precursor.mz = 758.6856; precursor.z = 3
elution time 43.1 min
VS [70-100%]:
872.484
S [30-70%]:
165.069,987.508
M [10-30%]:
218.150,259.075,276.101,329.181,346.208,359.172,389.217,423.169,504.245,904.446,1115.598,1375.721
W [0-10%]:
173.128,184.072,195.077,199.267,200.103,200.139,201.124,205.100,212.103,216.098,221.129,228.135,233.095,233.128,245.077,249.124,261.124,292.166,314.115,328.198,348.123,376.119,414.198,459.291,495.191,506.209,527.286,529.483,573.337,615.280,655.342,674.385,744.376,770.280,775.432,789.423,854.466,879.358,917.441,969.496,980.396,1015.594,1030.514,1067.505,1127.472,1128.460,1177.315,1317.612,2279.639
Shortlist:
- M(ox)QFTMDEPYKDPTTNIQAK (prob. 99%)
Formula: C98H152N24O34S2
Explained intensity: 77%
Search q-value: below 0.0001
Protein: Spectrin alpha chain (A0A5K4F8H0)
Residues: 1516-1534
Observed mass: 2273.035 Da
Order not shown by the fragments: M1-Q2, T4-D6, P8-Y9, A18-K19
Assigned peaks:
mz,ion
200.103,internal-QA
200.139,y2-H2O
201.124,y2-NH3
205.100,internal-TM-CO
212.103,b2-CH4SO
216.098,internal-TN
218.150,y2
221.129,internal-FT-CO
228.135,internal-NI
233.095,internal-TM
233.128,internal-PY-CO
245.077,internal-DE
249.124,internal-FT
259.075,b2-NH3
261.124,internal-PY
276.101,b2
292.166,internal-YK
328.198,y3-H2O
329.181,y3-NH3
346.208,y3
348.123,internal-TMD
359.172,b3-CH4SO
376.119,internal-MDE
389.217,internal-PYK
414.198,internal-PTTN
423.169,b3
459.291,y4
495.191,internal-FTMD
504.245,internal-PYKD
506.209,b4-H2O
527.286,internal-PTTNI
573.337,y5
655.342,internal-PTTNIQ
674.385,y6
744.376,y13-NH3++
770.280,b6
775.432,y7
854.466,y8-H2O
872.484,y8
917.441,y16-H2O++
969.496,y9-H2O
987.508,y9
1115.598,y10
1375.721,y12

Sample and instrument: Sample species: Schistosoma mansoni. Conditions of this sample: material: esophageal fragment; time: adult, 45 days after mouse infection. The proteins were cleaved with trypsin.